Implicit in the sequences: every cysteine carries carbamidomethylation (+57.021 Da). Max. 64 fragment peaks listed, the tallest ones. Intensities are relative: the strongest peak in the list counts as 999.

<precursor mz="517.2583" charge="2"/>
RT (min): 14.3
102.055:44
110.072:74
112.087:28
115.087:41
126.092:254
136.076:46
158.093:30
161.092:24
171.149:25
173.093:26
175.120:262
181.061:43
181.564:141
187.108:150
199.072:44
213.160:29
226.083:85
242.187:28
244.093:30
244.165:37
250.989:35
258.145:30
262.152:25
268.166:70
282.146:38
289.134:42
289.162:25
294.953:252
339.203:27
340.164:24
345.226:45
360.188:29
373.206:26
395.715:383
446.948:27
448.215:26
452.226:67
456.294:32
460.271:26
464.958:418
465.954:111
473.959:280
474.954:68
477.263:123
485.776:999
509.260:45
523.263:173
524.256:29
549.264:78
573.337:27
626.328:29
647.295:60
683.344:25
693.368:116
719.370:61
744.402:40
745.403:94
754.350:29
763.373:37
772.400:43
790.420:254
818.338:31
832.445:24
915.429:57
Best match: ENPK(ac)AYNR, secure, 99%
Share of listed intensity explained: 31%
Bond coverage: 6 of 7
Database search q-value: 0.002
Taxon: Saccharomyces cerevisiae
Precursor neutral mass: 1032.502 Da
Order not fixed by the main ion series: E1-N2
Assignments: y6^2 (395.715) | y1 (175.120) | imm K(ac)-NH3 (126.092) | y6 (790.420) | y4 (523.263) | y5 (693.368) | b2-H2O (226.083) | y3 (452.226) | imm Y (136.076) | a1 (102.055) | b2 (244.093) | y1-NH3 (158.093) | imm R-NH3 (112.087) | int(PK(ac)A) (339.203) | y2 (289.162)

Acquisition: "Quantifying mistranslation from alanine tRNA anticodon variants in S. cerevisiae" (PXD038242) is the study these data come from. The biological material was derived from Saccharomyces cerevisiae. Sample conditions: material: cells; medium: medium lacking leucine and uracil. Proteolysis was carried out with trypsin. Fragmentation was carried out by HCD, with Orbitrap Eclipse as the instrument.